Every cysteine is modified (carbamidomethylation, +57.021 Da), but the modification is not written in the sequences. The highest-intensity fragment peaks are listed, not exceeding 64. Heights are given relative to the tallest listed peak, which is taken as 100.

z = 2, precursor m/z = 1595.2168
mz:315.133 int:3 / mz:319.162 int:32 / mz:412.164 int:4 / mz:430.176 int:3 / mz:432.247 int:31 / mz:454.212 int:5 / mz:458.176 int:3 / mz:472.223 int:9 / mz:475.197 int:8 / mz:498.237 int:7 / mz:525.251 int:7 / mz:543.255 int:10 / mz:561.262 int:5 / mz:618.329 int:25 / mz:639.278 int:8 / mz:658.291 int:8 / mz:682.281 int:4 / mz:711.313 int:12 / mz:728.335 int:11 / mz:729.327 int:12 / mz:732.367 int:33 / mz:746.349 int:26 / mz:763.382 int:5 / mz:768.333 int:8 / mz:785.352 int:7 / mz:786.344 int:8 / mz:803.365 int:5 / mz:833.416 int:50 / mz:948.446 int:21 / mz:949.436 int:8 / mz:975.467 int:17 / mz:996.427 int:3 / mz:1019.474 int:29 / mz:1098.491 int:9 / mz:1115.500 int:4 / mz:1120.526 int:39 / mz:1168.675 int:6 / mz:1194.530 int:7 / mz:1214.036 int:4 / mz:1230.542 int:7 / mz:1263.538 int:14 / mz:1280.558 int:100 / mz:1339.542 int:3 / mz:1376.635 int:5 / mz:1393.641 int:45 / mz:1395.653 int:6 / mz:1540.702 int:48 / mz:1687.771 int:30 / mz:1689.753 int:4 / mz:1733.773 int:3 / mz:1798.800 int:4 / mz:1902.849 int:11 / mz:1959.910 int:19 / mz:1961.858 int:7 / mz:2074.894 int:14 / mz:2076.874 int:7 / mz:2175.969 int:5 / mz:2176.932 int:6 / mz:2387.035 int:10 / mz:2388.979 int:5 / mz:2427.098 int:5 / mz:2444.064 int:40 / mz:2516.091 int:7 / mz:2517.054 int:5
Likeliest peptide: GTLSMANAGPNTN(deam)GSQFFICTADTNWLDGK 0.98
Intensity explained: 81%
Cleavages seen: 19 of 29
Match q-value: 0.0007
Protein match: Peptidyl-prolyl cis-trans isomerase (ppiab, Q6PC53)
Location: 96-125
Neutral mass: 3188.419 Da
Stretches of unproven order: G1-A6, N7-A8, P10-N11, S15-Q16, D28-K30
Peak assignments:
| m/z | ion |
|---|---|
| 1280.558 | y11 |
| 833.416 | y7 |
| 1540.702 | y13 |
| 1393.641 | y12 |
| 2444.064 | y22 |
| 1120.526 | y10 |
| 732.367 | y6 |
| 319.162 | y3 |
| 432.247 | y4 |
| 1687.771 | y14 |
| 1019.474 | y9 |
| 746.349 | b8 |
| 618.329 | y5 |
| 948.446 | y8 |
| 1959.910 | y17 |
| 1263.538 | y11-NH3 |
| 2074.894 | y18 |
| 729.327 | b8-NH3 |
| 1902.849 | y16 |
| 728.335 | b8-H2O |
| 543.255 | b6-H2O |
| 2387.035 | y21 |
| 1098.491 | b12-NH3 |
| 472.223 | b5-H2O |
| 786.344 | b9-NH3 |
| 658.291 | b7-NH3 |
| 785.352 | b9-H2O |
| 1230.542 | b13 |
| 2175.969 | y19 |
| 2427.098 | y22-NH3 |
| 803.365 | b9 |
| 561.262 | b6 |
| 1376.635 | y12-NH3 |
| 1214.036 | y22-NH3++ |
| 1115.500 | b12 |
| 1798.800 | y15-NH3 |

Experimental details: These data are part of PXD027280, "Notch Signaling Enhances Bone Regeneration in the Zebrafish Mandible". Organism of origin: Danio rerio. Experimental condition: material: regenerating mandible tissue. Digestion of the proteins employed trypsin. The instrument used was Q Exactive HF. Note that fragments of known charge are reported as if singly charged.